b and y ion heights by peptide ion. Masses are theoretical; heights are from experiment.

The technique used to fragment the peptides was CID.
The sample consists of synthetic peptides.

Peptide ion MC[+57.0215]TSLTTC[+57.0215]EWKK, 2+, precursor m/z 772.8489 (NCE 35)
mz 275.208 y 100 ann y2
mz 292.078 y 190 ann b2
mz 393.126 y 90 ann b3
mz 426.208 y 20 ann y6^2+
mz 461.287 y 170 ann y3
mz 476.731 y 30 ann y7^2+
mz 480.158 y 30 ann b4
mz 533.273 y 20 ann y8^2+
mz 576.790 y 50 ann y9^2+
mz 590.330 y 80 ann y4
mz 593.242 y 60 ann b5
mz 627.313 y 290 ann y10^2+
mz 694.290 y 40 ann b6
mz 699.796 y 60 ann b11^2+
mz 707.329 y 400 ann y11^2+
mz 750.360 y 310 ann y5
mz 851.408 y 450 ann y6
mz 952.456 y 999 ann y7
mz 955.368 y 20 ann b8
mz 1065.540 y 310 ann y8
mz 1084.411 y 40 ann b9
mz 1152.572 y 420 ann y9
mz 1253.620 y 729 ann y10
mz 1270.490 y 50 ann b10
mz 1398.585 y 80 ann b11
mz 1413.650 y 40 ann y11

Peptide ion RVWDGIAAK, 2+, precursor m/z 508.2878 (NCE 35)
mz 147.113 y 50 ann y1
mz 201.639 y 20 ann y4^2+
mz 218.150 y 160 ann y2
mz 256.177 y 20 ann b2
mz 289.187 y 150 ann y3
mz 364.198 y 10 ann b6^2+
mz 399.716 y 80 ann b7^2+
mz 402.271 y 40 ann y4
mz 435.235 y 20 ann b8^2+
mz 442.256 y 130 ann b3
mz 459.293 y 759 ann y5
mz 557.283 y 999 ann b4
mz 574.320 y 120 ann y6
mz 614.305 y 140 ann b5
mz 727.389 y 340 ann b6
mz 760.399 y 50 ann y7
mz 798.426 y 529 ann b7
mz 859.467 y 50 ann y8
mz 869.463 y 589 ann b8

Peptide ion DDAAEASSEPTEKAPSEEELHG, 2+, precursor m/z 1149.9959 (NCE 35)
mz 326.182 y 10 ann y3
mz 373.135 y 10 ann b4
mz 455.225 y 20 ann y4
mz 502.178 y 40 ann b5
mz 573.215 y 50 ann b6
mz 584.267 y 40 ann y5
mz 613.288 y 10 ann y11^2+
mz 660.247 y 40 ann b7
mz 712.339 y 50 ann y13^2+
mz 713.310 y 20 ann y6
mz 747.279 y 20 ann b8
mz 800.342 y 40 ann y7
mz 820.376 y 30 ann y15^2+
mz 858.366 y 110 ann b17^2+
mz 863.892 y 100 ann y16^2+
mz 876.322 y 60 ann b9
mz 897.395 y 619 ann y8
mz 899.411 y 220 ann y17^2+
mz 963.932 y 70 ann y18^2+
mz 968.432 y 400 ann y9
mz 973.375 y 10 ann b10
mz 987.408 y 40 ann b19^2+
mz 999.450 y 90 ann y19^2+
mz 1034.969 y 609 ann y20^2+
mz 1043.950 y 20 ann b20^2+
mz 1074.422 y 60 ann b11
mz 1092.482 y 360 ann y21^2+
mz 1096.527 y 270 ann y10
mz 1112.480 y 390 ann b21^2+
mz 1203.465 y 40 ann b12
mz 1225.570 y 60 ann y11
mz 1326.617 y 30 ann y12
mz 1331.560 y 40 ann b13
mz 1402.597 y 430 ann b14
mz 1423.670 y 999 ann y13
mz 1499.650 y 20 ann b15
mz 1552.713 y 90 ann y14
mz 1586.682 y 30 ann b16
mz 1639.745 y 140 ann y15
mz 1715.724 y 60 ann b17
mz 1726.777 y 120 ann y16
mz 1797.814 y 60 ann y17
mz 1844.767 y 50 ann b18
mz 1926.856 y 20 ann y18
mz 1973.809 y 80 ann b19

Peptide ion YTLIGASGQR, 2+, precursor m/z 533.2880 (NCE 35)
mz 175.119 y 20 ann y1
mz 265.118 y 90 ann b2
mz 303.178 y 20 ann y2
mz 360.199 y 390 ann y3
mz 378.202 y 130 ann b3
mz 401.233 y 150 ann y8^2+
mz 447.231 y 190 ann y4
mz 451.756 y 30 ann y9^2+
mz 491.286 y 300 ann b4
mz 518.268 y 140 ann y5
mz 548.308 y 50 ann b5
mz 575.290 y 999 ann y6
mz 619.345 y 100 ann b6
mz 688.374 y 400 ann y7
mz 706.377 y 70 ann b7
mz 801.458 y 300 ann y8
mz 891.457 y 20 ann b9
mz 902.505 y 20 ann y9

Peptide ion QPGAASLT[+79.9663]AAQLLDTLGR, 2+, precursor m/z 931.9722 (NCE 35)
mz 283.140 y 10 ann b3
mz 345.224 y 90 ann y3
mz 354.177 y 20 ann b4
mz 425.214 y 50 ann b5
mz 446.272 y 320 ann y4
mz 493.785 y 20 ann y9^2+
mz 512.246 y 90 ann b6
mz 529.304 y 60 ann y10^2+
mz 561.299 y 729 ann y5
mz 619.811 y 160 ann y11^2+
mz 625.330 y 100 ann b7
mz 674.383 y 519 ann y6
mz 676.353 y 60 ann y12^2+
mz 719.869 y 50 ann y13^2+
mz 755.387 y 60 ann y14^2+
mz 787.467 y 539 ann y7
mz 790.906 y 170 ann y15^2+
mz 806.344 y 70 ann b8
mz 819.417 y 999 ann y16^2+
mz 877.382 y 270 ann b9
mz 915.526 y 829 ann y8
mz 948.419 y 20 ann b10
mz 986.563 y 599 ann y9
mz 1057.600 y 460 ann y10
mz 1076.477 y 150 ann b11
mz 1189.561 y 30 ann b12
mz 1238.614 y 250 ann y11
mz 1302.645 y 60 ann b13
mz 1351.698 y 80 ann y12
mz 1417.672 y 50 ann b14
mz 1438.730 y 180 ann y13
mz 1509.767 y 40 ann y14
mz 1518.720 y 20 ann b15
mz 1580.804 y 20 ann y15
mz 1637.826 y 50 ann y16
mz 1688.825 y 20 ann b17

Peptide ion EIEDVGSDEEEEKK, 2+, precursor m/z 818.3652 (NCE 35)
mz 275.208 y 33 ann y2
mz 404.250 y 33 ann y3
mz 453.706 y 11 ann y7^2+
mz 487.203 y 76 ann b4
mz 525.733 y 43 ann y9^2+
mz 533.293 y 43 ann y4
mz 575.267 y 315 ann y10^2+
mz 586.272 y 76 ann b5
mz 632.781 y 87 ann y11^2+
mz 643.293 y 33 ann b6
mz 662.336 y 87 ann y5
mz 697.302 y 619 ann y12^2+
mz 730.325 y 22 ann b7
mz 745.312 y 174 ann b13^2+
mz 753.844 y 152 ann y13^2+
mz 791.378 y 282 ann y6
mz 845.352 y 33 ann b8
mz 906.405 y 98 ann y7
mz 974.395 y 22 ann b9
mz 993.437 y 152 ann y8
mz 1050.459 y 999 ann y9
mz 1103.438 y 22 ann b10
mz 1149.527 y 271 ann y10
mz 1232.480 y 33 ann b11
mz 1264.554 y 141 ann y11
mz 1361.523 y 65 ann b12
mz 1393.597 y 87 ann y12
mz 1489.618 y 87 ann b13

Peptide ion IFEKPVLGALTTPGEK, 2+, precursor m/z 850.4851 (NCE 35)
mz 261.160 y 50 ann b2
mz 333.177 y 10 ann y3
mz 390.202 y 70 ann b3
mz 430.230 y 170 ann y4
mz 518.297 y 30 ann b4
mz 531.277 y 50 ann y5
mz 591.840 y 70 ann y12^2+
mz 632.325 y 70 ann y6
mz 655.888 y 180 ann y13^2+
mz 712.911 y 20 ann b14^2+
mz 714.419 y 50 ann b6
mz 720.409 y 90 ann y14^2+
mz 745.409 y 70 ann y7
mz 777.432 y 10 ann b15^2+
mz 793.943 y 70 ann y15^2+
mz 816.446 y 50 ann y8
mz 827.503 y 160 ann b7
mz 873.468 y 200 ann y9
mz 884.524 y 30 ann b8
mz 955.561 y 40 ann b9
mz 986.552 y 100 ann y10
mz 1068.645 y 50 ann b10
mz 1085.620 y 30 ann y11
mz 1169.693 y 40 ann b11
mz 1182.673 y 999 ann y12
mz 1270.741 y 100 ann b12
mz 1310.768 y 20 ann y13
mz 1439.810 y 20 ann y14
mz 1553.857 y 20 ann b15

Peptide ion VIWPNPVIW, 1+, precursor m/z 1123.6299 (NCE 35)
mz 399.239 y 20 ann b3
mz 496.292 y 20 ann b4
mz 514.302 y 150 ann y4
mz 610.335 y 60 ann b5
mz 628.345 y 10 ann y5
mz 707.388 y 110 ann b6
mz 725.398 y 749 ann y6
mz 806.456 y 350 ann b7
mz 911.477 y 619 ann y7
mz 919.540 y 999 ann b8

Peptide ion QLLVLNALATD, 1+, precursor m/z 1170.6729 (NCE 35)
mz 355.234 y 16 ann b3
mz 454.302 y 47 ann b4
mz 567.386 y 62 ann b5
mz 604.294 y 62 ann y6
mz 681.429 y 94 ann b6
mz 717.378 y 187 ann y7
mz 752.466 y 297 ann b7
mz 816.446 y 78 ann y8
mz 865.551 y 562 ann b8
mz 929.530 y 62 ann y9
mz 936.588 y 999 ann b9
mz 1037.635 y 734 ann b10

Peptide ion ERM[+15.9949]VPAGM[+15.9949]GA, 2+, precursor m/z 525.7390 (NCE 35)
mz 286.151 y 30 ann b2
mz 294.112 y 50 ann y3
mz 351.133 y 190 ann y4
mz 422.170 y 50 ann y5
mz 433.186 y 100 ann b3
mz 452.704 y 589 ann b8^2+
mz 461.218 y 20 ann y9^2+
mz 481.215 y 430 ann b9^2+
mz 519.223 y 999 ann y6
mz 532.255 y 430 ann b4
mz 618.292 y 30 ann y7
mz 629.308 y 20 ann b5
mz 700.345 y 190 ann b6
mz 757.366 y 40 ann b7
mz 765.327 y 20 ann y8
mz 904.402 y 70 ann b8